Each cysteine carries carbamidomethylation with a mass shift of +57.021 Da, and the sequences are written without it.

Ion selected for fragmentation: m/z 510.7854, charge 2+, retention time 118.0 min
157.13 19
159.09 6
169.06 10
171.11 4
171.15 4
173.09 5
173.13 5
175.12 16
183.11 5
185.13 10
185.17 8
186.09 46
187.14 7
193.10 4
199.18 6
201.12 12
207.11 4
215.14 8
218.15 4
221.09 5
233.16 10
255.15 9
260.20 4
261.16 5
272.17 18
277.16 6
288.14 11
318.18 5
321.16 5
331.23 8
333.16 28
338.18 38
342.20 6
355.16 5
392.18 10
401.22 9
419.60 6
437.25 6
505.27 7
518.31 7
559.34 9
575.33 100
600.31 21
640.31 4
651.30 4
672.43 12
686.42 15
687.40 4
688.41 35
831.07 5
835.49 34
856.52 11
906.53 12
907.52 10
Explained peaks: y1 at 175.12, y2 at 272.17, y4 at 518.31, y5 at 575.33, y6 at 688.41, y7 at 835.49, b2 at 186.09, b3 at 333.16, y2-NH3 at 255.15, b2-NH3 at 169.06, internal LG at 171.11, internal FLG at 318.18, internal GFVP at 401.22
Likeliest peptide: ANFLGFVPR
P(correct): 99%
Other candidates: none close
Modified residues: none
Calculated mass: 1019.5553 Da
Precursor error: +1.0 ppm
Share of listed intensity explained: 48%
Bonds covered: 6 of 8
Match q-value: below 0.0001
Protein match: Glycosyltransferase family 1 protein (aq_572, O66840)
Residues: 245-253
Protein's organism: Aquifex aeolicus
Order not shown by the fragments: A1-N2, F6-V7

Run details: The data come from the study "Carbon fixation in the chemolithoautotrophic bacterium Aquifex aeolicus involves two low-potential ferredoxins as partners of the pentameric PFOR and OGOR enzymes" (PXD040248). The sample is from Aquifex aeolicus. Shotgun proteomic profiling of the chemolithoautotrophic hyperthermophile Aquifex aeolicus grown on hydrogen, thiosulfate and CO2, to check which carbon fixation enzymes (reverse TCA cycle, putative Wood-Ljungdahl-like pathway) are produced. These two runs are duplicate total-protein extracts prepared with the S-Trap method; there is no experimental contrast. Experimental condition: strain: VF5; material: cells; medium: SME mineral medium with thiosulfate under H2/CO2; time: late exponential phase; extract: total protein extract (5% SDS), S-Trap digestion. The enzyme used for digestion was trypsin. The mass spectrometer used was Q Exactive, with HCD as the fragmentation method.